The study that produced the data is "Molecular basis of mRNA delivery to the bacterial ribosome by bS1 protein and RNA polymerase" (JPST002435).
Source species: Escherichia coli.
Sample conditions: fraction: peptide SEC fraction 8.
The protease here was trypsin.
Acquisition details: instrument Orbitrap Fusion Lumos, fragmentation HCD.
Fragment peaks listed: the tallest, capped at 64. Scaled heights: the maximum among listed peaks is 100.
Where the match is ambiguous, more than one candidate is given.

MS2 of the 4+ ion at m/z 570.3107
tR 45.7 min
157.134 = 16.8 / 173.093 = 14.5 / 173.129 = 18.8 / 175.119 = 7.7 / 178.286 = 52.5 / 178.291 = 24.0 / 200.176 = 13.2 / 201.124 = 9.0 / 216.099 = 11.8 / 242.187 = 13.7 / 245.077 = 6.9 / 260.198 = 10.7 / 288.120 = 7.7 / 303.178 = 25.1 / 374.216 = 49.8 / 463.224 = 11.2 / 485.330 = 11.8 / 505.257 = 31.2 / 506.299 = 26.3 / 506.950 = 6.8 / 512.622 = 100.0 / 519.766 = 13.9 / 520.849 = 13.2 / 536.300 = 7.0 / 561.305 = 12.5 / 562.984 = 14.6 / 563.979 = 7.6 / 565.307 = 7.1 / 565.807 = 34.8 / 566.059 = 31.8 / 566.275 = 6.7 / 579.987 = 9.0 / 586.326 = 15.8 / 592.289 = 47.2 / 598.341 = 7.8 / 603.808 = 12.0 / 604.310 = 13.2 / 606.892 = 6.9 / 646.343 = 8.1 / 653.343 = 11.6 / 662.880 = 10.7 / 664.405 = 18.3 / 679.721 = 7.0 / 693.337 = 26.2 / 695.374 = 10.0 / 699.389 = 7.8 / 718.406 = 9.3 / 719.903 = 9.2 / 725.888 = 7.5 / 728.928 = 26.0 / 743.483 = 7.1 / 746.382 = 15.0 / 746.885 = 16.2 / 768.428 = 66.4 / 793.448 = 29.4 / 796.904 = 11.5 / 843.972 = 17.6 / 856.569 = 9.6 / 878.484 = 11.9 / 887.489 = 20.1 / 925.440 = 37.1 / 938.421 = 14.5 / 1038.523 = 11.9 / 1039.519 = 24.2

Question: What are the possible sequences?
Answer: LKKPLYILATADEETSMAGAR
Confidence in the match: 0.99
Next best: none

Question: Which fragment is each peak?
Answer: y1 175.119; b2 242.187; internal TAD 288.120; y3 303.178; y4 374.216; b8++ 485.330; y5 505.257; b9++ 520.849; b15+++ 562.984; p-H2O++++ 565.807; p-NH3++++ 566.059; y6 592.289; b11++ 606.892; b12++ 664.405; y7 693.337; b13++ 728.928; b6 743.483; b14++ 793.448; b15++ 843.972; b7 856.569; b16-H2O++ 878.484; b16++ 887.489

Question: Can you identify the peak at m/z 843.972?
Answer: m/z 843.972 corresponds to b15++, i.e. the first 15 residues (LKKPLYILATADEET), charge 2+.